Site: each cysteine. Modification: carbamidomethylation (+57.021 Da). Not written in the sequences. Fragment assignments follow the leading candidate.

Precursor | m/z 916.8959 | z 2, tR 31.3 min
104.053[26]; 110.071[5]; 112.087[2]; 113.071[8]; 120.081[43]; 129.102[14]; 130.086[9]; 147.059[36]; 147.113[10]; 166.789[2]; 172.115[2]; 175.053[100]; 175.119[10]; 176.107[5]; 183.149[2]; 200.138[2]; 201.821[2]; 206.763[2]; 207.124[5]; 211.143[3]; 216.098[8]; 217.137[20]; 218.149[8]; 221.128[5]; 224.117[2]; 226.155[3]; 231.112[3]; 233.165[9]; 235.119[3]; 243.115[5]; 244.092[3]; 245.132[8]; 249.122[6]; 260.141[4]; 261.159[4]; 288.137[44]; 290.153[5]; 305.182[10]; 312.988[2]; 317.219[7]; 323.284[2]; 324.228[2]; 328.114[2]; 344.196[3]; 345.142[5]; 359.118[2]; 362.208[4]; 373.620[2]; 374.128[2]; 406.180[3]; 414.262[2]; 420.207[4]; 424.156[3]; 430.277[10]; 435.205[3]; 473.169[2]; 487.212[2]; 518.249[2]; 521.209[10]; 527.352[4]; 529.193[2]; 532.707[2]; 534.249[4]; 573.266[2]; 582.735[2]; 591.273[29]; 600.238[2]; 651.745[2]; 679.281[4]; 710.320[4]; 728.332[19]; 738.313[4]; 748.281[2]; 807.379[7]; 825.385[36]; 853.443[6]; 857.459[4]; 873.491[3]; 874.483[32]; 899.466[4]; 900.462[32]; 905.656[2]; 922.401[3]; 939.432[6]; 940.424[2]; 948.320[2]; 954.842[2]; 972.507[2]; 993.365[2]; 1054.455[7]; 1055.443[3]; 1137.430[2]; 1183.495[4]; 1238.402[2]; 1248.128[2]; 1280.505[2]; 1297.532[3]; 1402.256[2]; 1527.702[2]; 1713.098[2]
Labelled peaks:
y_1 +K 147.11
y_2 +A 218.15
y_3 +S 305.18
y_4 +D 420.21
y_5 +N 534.25
y_6 +G 591.27
y_7 +H 728.33
y_8 +P 825.39
y_9 +N 939.43
y_10 +D 1054.46
y_11 +E 1183.50
y_12 +N 1297.53
b_1 +[+43.0058]-M 175.05
b_2 +L 288.14
b_3 +F 435.21
y_1-H2O 129.10
y_1-NH3 130.09
y_2-H2O 200.14
y_6-H2O 573.27
y_7-H2O 710.32
y_8-H2O 807.38
y_9-NH3 922.40
y_12-NH3 1280.51
a_1 147.06
a_2 260.14
PH-CO internal 207.12
TN internal 216.10
FT-CO internal 221.13
FT-H2O internal 231.11
LF-CO internal 233.17
PH internal 235.12
NE internal 244.09
FT internal 249.12
LF internal 261.16
LFT-H2O internal 344.20
TNE internal 345.14
NED internal 359.12
LFT internal 362.21
GNDS internal 374.13
NPHG internal 406.18
HGND internal 424.16
PHGND internal 521.21
M immonium 104.05
H immonium 110.07
F immonium 120.08
Best hit: [+43.0058]-MLFTNEDNPHGNDSAK
Chance of being right: 99%
Theoretical neutral mass: 1831.7795 Da
Explained intensity: 68%
Bond coverage: 15 of 15
Protein match: X-ray repair cross-complementing protein 6 (XRCC6, P12956)
Residues: 167-182
Protein's organism: Homo sapiens
Precursor neutral mass: 1831.777 Da
Stretches of unproven order: none

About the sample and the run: Origin (species): Homo sapiens. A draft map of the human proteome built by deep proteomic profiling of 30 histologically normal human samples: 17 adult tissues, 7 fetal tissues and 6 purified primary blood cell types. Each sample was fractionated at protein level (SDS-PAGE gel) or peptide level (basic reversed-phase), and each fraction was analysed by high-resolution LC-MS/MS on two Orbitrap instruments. Experimental condition: clinical group: histologically normal; time: adult; material: monocytes; extract: basic reversed-phase peptide fractionation; method: basic reversed-phase fractionation, LTQ Orbitrap Velos; fraction: 14. Fragmentation type: HCD.